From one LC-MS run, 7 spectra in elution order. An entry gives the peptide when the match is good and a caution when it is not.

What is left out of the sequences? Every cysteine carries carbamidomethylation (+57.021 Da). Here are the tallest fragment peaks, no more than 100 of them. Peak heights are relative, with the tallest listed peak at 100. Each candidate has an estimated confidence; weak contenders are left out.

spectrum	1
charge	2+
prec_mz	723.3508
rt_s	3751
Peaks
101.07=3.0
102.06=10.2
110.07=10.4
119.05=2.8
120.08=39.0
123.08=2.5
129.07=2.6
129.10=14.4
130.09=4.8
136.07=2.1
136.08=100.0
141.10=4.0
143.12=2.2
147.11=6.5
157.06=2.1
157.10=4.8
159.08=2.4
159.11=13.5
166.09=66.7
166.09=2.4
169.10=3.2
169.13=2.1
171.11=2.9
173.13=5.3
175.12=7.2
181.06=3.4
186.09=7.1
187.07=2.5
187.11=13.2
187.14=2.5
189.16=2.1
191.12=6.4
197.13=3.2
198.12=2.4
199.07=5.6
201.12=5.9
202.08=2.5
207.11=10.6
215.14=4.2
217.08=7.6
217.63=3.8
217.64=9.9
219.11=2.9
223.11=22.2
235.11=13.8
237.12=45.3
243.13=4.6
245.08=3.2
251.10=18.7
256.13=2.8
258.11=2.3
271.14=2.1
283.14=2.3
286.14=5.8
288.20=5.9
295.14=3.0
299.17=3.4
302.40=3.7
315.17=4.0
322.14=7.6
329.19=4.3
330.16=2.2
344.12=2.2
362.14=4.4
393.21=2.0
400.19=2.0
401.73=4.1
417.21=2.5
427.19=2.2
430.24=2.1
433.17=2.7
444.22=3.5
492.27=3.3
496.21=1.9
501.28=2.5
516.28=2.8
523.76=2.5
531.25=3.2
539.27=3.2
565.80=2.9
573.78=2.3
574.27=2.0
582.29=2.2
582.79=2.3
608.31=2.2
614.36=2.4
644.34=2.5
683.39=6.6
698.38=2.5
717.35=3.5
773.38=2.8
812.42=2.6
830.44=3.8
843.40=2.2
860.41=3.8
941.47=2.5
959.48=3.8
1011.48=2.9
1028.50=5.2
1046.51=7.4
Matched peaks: 166.09 y1, 237.12 y2, 400.19 y3, 187.11 b2, 516.28 b4, 717.35 b6, 830.44 b7, 959.48 b8, 1046.51 b9, 523.76 b9²⁺, 219.11 y2-H2O, 169.10 b2-H2O, 256.13 b3-H2O, 812.42 b7-H2O, 941.47 b8-H2O, 1028.50 b9-H2O, 159.11 a2, 173.13 internal SL-CO, 199.07 internal ES-H2O, 201.12 internal SL, 202.08 internal NS, 207.11 internal YA-CO, 215.14 internal LE-CO, 217.08 internal ES, 223.11 internal SY-CO, 235.11 internal YA, 243.13 internal LE, 251.10 internal SY, 315.17 internal NSL, 322.14 internal SYA, 330.16 internal SLE, 417.21 internal SSK[GG], 531.25 internal SSK[GG]N, 102.06 immonium E, 120.08 immonium F, 136.08 immonium Y
Candidate peptides: {"VSSK[GG]NSLESYAF": "99%"}
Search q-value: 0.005
Termini: one end was not made by the enzyme
Stretches of unproven order: V1-S2, S3-K4, N5-S6

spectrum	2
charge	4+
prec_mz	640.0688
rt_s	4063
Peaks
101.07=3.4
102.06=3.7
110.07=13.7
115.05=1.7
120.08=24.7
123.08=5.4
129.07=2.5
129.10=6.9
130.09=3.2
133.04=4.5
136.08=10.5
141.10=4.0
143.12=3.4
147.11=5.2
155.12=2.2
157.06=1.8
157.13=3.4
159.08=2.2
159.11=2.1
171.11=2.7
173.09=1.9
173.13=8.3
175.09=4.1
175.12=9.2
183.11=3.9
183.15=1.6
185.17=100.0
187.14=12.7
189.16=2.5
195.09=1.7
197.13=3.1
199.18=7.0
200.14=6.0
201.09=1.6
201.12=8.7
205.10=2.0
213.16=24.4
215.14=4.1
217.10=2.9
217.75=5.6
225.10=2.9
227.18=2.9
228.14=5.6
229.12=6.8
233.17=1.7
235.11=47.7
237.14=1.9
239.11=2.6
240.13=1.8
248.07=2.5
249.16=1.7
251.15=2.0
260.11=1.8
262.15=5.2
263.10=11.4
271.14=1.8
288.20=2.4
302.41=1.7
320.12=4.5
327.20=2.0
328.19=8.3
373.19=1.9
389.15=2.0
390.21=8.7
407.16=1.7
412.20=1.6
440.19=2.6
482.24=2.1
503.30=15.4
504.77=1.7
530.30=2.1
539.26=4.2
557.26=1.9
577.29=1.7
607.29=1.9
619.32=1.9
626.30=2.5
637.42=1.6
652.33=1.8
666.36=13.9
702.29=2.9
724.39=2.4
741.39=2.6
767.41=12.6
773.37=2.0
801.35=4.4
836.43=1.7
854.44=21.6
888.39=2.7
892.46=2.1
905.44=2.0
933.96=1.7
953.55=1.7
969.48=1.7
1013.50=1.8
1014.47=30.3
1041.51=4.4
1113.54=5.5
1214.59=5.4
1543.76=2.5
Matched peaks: 175.12 y1, 262.15 y2, 390.21 y3, 503.30 y4, 666.36 y5, 767.41 y6, 854.44 y7, 1014.47 y8, 1113.54 y9, 1214.59 y10, 1543.76 y12, 933.96 y15²⁺, 969.48 y16²⁺, 1041.51 y18²⁺, 213.16 b2, 328.19 b3, 1013.50 b10, 373.19 y3-NH3, 836.43 y7-H2O, 185.17 a2, 159.08 internal SA, 173.13 internal TV-CO, 183.11 internal TV-H2O, 201.12 internal TV, 205.10 internal FG, 225.10 internal SH, 229.12 internal ID, 235.11 internal DF-CO, 237.14 internal HV, 248.07 internal CS, 260.11 internal VC, 263.10 internal DF, 320.12 internal DFG, 407.16 internal DFGS, 101.07 immonium Q, 110.07 immonium H, 120.08 immonium F, 133.04 immonium C(cam), 136.08 immonium Y
Candidate peptides: {"VIDFGSASHVSK[GG]TVCSTYLQSR isolated at M+1": "99%"}
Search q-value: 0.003
Stretches of unproven order: V1-I2, G5-S6, S8-V10, S11-K12

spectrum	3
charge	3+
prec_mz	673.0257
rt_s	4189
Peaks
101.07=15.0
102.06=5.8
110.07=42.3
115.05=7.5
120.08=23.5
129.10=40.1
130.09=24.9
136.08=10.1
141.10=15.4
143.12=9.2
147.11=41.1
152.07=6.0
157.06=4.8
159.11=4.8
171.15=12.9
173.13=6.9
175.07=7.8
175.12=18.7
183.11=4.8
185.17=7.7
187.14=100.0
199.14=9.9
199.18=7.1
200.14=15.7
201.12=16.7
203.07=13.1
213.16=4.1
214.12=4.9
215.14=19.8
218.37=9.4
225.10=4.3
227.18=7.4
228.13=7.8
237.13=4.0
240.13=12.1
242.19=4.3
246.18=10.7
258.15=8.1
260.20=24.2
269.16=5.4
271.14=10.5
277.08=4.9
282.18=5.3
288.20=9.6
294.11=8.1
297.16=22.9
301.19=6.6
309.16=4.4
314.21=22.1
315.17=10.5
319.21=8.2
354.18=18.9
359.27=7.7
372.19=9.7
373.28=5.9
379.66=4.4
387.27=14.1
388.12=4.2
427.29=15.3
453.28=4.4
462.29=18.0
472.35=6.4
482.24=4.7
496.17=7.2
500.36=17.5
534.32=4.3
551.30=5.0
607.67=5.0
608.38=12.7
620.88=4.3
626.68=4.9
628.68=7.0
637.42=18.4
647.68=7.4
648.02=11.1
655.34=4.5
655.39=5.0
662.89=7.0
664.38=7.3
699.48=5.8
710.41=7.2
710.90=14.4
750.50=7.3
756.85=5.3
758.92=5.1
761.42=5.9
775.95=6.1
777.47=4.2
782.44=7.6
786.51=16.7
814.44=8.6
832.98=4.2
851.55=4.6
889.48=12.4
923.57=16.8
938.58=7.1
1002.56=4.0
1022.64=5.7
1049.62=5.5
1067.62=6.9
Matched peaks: 147.11 y1, 260.20 y2, 373.28 y3, 187.14 y3²⁺, 699.48 y6, 786.51 y7, 923.57 y8, 462.29 y8²⁺, 1022.64 y9, 620.88 y11²⁺, 758.92 y13²⁺, 372.19 b2, 129.10 y1-H2O, 130.09 y1-NH3, 242.19 y2-H2O, 453.28 y8-H2O²⁺, 354.18 b2-H2O, 482.24 b3-H2O, 379.66 b5-H2O²⁺, 756.85 b12-H2O²⁺, 102.06 a1, 101.07 immonium Q, 110.07 immonium H, 120.08 immonium F
Candidate peptides: {"EK[GG]QEM[Oxidation]FAVHSVNLLLK isolated at M+1": "99%"}
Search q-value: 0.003
Stretches of unproven order: E1-K2, E4-M5, F6-A7, V11-L13

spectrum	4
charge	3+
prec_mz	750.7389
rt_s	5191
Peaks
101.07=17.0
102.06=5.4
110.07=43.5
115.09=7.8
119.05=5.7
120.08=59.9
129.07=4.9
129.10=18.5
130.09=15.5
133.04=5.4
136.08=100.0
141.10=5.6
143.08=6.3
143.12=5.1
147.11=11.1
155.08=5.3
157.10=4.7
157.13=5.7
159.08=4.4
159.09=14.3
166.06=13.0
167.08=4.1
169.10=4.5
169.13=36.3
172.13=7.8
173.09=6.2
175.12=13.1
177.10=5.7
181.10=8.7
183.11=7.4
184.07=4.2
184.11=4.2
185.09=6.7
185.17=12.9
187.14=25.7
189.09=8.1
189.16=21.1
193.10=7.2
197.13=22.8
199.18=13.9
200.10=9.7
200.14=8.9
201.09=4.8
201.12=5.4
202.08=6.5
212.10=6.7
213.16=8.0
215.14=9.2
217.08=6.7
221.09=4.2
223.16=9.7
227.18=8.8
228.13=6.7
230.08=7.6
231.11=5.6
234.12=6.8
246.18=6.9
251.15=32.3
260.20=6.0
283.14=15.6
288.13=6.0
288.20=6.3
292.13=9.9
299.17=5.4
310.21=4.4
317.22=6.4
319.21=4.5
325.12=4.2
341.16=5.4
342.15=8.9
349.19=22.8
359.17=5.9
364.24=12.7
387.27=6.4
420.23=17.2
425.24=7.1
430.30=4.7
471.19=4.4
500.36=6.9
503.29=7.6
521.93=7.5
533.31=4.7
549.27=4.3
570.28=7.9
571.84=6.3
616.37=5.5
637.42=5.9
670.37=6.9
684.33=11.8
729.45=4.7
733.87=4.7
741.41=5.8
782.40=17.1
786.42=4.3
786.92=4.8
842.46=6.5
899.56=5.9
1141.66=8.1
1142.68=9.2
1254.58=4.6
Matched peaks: 147.11 y1, 260.20 y2, 187.14 y3²⁺, 430.30 y4, 1142.68 y11, 571.84 y11²⁺, 217.08 b2, 129.10 y1-H2O, 130.09 y1-NH3, 189.09 a2, 101.07 immonium Q, 102.06 immonium E, 120.08 immonium F, 159.09 immonium W
Candidate peptides: {"SEWK[GG]FTITPSTTQVVGILK isolated at M+1": "25%", "SEWK[GG]FTITPSTTQ[Deamidated]VVGILK": "5%"}
A deamidated peptide is hard to tell from a heavier isotope of the unmodified one.

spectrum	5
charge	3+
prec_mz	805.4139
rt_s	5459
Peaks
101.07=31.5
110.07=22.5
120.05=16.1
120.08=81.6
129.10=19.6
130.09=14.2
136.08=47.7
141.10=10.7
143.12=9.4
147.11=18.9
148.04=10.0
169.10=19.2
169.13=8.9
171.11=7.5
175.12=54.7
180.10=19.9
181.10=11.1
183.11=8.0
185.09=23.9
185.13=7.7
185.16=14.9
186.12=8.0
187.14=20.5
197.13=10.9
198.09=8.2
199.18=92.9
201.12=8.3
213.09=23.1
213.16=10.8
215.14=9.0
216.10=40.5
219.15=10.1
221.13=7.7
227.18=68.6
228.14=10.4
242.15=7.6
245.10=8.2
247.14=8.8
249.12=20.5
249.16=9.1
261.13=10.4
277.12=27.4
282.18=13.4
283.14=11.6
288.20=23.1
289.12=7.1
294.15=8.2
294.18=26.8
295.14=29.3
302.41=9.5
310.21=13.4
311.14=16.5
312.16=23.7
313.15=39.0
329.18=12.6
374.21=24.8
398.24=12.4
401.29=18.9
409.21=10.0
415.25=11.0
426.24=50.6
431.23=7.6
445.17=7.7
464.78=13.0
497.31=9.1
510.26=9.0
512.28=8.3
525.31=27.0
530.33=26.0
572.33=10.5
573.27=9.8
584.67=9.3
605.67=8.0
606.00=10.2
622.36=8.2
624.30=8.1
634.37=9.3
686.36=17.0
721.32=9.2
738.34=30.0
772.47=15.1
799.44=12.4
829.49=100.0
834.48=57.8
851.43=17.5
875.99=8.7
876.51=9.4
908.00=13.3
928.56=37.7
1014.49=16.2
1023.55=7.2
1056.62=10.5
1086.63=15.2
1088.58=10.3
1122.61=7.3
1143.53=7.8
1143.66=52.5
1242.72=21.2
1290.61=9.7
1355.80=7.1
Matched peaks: 147.11 y1, 294.18 y2, 409.21 y3, 510.26 y4, 624.30 y5, 738.34 y6, 851.43 y7, 1014.49 y8, 1143.53 y9, 1290.61 y10, 213.09 b2, 312.16 b3, 1023.55 b9, 512.28 b9²⁺, 1122.61 b10, 129.10 y1-H2O, 130.09 y1-NH3, 721.32 y6-NH3, 294.15 b3-H2O, 185.09 a2, 282.18 internal PAL, 431.23 internal SK[GG]T, 445.17 internal NNTD, 120.08 immonium F, 136.08 immonium Y
Candidate peptides: {"DPVSK[GG]TPALVFEYINNTDFK isolated at M+2": "99%"}
Stretches of unproven order: D1-P2, S4-L9

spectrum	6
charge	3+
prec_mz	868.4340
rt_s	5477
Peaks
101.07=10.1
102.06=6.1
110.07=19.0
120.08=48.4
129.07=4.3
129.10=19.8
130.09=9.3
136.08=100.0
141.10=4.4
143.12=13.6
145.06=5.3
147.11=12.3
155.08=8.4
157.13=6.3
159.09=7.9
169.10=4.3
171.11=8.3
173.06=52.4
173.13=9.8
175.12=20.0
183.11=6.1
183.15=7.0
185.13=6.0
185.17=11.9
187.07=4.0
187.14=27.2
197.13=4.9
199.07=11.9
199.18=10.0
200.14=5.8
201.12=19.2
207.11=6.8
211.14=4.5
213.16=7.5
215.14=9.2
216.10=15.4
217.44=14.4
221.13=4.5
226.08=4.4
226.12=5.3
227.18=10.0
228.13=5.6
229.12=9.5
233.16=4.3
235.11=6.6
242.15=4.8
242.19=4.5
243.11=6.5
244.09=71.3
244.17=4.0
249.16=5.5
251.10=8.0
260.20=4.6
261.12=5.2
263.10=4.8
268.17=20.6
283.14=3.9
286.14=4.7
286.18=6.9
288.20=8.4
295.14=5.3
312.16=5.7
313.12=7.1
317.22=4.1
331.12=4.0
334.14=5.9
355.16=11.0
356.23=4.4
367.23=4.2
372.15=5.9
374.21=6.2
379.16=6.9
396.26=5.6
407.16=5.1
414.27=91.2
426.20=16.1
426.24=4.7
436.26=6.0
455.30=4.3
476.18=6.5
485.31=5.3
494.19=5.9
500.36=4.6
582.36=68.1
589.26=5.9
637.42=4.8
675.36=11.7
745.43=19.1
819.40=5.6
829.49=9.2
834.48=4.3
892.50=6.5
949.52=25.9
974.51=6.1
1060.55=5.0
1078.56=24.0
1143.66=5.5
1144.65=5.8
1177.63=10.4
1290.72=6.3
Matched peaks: 147.11 y1, 260.20 y2, 317.22 y3, 414.27 y4, 485.31 y5, 582.36 y6, 745.43 y7, 892.50 y8, 949.52 y9, 1078.56 y10, 1177.63 y11, 1290.72 y12, 173.06 b2, 244.09 b3, 407.16 b4, 494.19 b5, 129.10 y1-H2O, 130.09 y1-NH3, 242.19 y2-H2O, 396.26 y4-H2O, 1060.55 y10-H2O, 226.08 b3-H2O, 476.18 b5-H2O, 589.26 b6-H2O, 145.06 a2, 216.10 a3, 379.16 a4, 101.07 internal GA-CO, 129.07 internal GA, 141.10 internal PA-CO, 143.12 internal GL-CO, 155.08 internal PG, 169.10 internal PA, 171.11 internal GL, 173.13 internal SL-CO, 183.11 internal SL-H2O, 185.17 internal LV-CO, 187.07 internal EG, 201.12 internal SL, 207.11 internal AY-CO, 213.16 internal LV, 226.12 internal APG, 229.12 internal VE, 235.11 internal AY, 251.10 internal YS, 261.12 internal YP, 263.10 internal FD, 268.17 internal PGL, 286.14 internal VEG, 334.14 internal EGF, 356.23 internal K[GG]L, 436.26 internal PAPGL, 455.30 internal K[GG]LV, 102.06 immonium E, 120.08 immonium F, 136.08 immonium Y
Candidate peptides: {"DGAYSLFDNSK[GG]LVEGFYPAPGLK isolated at M+1": "98%"}
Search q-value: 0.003
Stretches of unproven order: D1-G2, L6-K11

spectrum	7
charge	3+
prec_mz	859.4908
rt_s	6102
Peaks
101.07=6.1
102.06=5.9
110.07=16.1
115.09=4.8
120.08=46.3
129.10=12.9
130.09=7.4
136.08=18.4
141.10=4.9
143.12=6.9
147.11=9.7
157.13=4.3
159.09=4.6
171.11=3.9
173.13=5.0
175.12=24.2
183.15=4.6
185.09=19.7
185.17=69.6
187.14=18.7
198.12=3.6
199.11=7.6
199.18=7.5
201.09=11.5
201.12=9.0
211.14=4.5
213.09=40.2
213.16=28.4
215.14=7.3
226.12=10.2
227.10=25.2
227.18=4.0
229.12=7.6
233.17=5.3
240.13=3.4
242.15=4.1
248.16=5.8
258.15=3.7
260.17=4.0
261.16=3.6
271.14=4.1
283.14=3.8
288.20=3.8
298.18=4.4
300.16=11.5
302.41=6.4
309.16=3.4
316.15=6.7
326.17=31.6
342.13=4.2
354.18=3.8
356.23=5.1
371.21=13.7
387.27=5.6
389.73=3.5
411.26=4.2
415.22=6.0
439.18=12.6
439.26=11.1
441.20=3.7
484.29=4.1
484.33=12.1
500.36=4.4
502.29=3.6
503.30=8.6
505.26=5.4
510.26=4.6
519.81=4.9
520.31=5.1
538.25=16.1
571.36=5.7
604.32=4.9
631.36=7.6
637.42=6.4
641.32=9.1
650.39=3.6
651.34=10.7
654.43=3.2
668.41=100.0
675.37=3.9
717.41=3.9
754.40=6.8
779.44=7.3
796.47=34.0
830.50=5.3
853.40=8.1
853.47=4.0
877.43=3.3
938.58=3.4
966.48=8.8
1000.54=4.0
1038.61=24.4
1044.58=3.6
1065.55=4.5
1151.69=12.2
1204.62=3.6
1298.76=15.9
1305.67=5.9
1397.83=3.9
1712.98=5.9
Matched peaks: 175.12 y1, 387.27 y3, 484.33 y4, 571.36 y5, 668.41 y6, 796.47 y7, 1038.61 y8, 519.81 y8²⁺, 1151.69 y9, 1298.76 y10, 1397.83 y11, 1712.98 y14, 213.16 b2, 651.34 b6, 1065.55 b10, 779.44 y7-NH3, 389.73 y7-H2O²⁺, 185.17 a2, 173.13 internal IS-CO, 183.15 internal LP-CO, 185.09 internal PS, 198.12 internal QP-CO, 199.11 internal PE-CO, 201.12 internal IS, 211.14 internal LP, 213.09 internal PD, 226.12 internal QP, 227.10 internal PE, 229.12 internal EV, 233.17 internal FL-CO, 261.16 internal FL, 298.18 internal SPL, 316.15 internal ISD, 326.17 internal LPD, 342.13 internal DPE, 356.23 internal LK[GG], 371.21 internal K[GG]Q, 415.22 internal VISD, 439.18 internal PDPE, 439.26 internal PEVI, 441.20 internal DPEV, 484.29 internal LK[GG]Q, 503.30 internal FLK[GG], 538.25 internal PDPEV, 631.36 internal FLK[GG]Q, 641.32 internal PEVISD, 101.07 immonium Q, 102.06 immonium E, 120.08 immonium F, 520.31 y8²⁺ isotope
Candidate peptides: {"VLPDPEVISDLVFLK[GG]QPSPLVR isolated at M+1": "99%"}
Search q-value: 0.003
Stretches of unproven order: V1-L2, P3-E6, V7-I8, S9-D10, L20-V21

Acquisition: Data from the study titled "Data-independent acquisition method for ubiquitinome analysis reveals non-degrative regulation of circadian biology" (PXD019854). The sample was obtained from Homo sapiens. Recorded for this sample: strain: U2OS; material: cells; treatment: MG132 (proteasome inhibitor); dose: 10 µM; time: 4 h; medium: DMEM with 10% fetal bovine serum; extract: diGly (K-ε-GG) antibody enrichment; fraction: pool P2. The digest was prepared with trypsin. Tandem mass spectra were obtained on Q Exactive by means of HCD fragmentation.